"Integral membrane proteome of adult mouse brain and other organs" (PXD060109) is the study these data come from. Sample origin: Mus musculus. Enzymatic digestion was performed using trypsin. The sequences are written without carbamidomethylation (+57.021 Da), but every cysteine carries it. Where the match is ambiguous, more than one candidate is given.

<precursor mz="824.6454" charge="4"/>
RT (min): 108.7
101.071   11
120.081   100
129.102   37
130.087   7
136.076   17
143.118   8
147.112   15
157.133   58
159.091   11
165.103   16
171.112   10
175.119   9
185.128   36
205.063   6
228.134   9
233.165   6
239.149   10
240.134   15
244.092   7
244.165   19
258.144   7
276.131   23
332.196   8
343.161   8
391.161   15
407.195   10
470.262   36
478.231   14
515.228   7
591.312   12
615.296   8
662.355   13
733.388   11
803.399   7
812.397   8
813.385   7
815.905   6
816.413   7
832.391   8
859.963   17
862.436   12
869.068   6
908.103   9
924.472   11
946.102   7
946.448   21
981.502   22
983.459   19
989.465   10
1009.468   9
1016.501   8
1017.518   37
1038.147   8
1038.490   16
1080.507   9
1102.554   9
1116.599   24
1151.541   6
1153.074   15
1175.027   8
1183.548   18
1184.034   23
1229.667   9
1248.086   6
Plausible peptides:
- ALFQDVQKPSQDEWGKTQEAM[Oxidation]EAALAMEK (99%)
Mods: oxidation on M21; Theoretical neutral mass: 3294.5537 Da; Matched intensity: 48%; Bonds covered: 14 of 28; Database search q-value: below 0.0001; Precursor neutral mass: 3294.552 Da; Order not shown by the fragments: A1-L2, D5-K8, P9-W14, G15-E19, M27-E28
Matched peaks: {"y(1)+": 147.112, "y(3)+": 407.195, "y(4)+": 478.231, "y(5)+": 591.312, "y(6)+": 662.355, "y(7)+": 733.388, "y(8)+": 862.436, "y(9)+": 1009.468, "y(10)+": 1080.507, "y(15)++": 812.397, "y(21)++": 1183.548, "y(25)+++": 946.102, "b(2)+": 185.128, "b(3)+": 332.196, "y(1)-H2O+": 129.102, "y(1)-NH3+": 130.087, "y(2)-H2O+": 258.144, "y(10)-CH4SO+": 1016.501, "y(21)-CH4SO++": 1151.541, "y(21)-NH3++": 1175.027, "a(2)+": 157.133, "internal-QDV": 343.161, "internal-FQD": 391.161, "Q immonium": 101.071, "F immonium": 120.081, "W immonium": 159.091}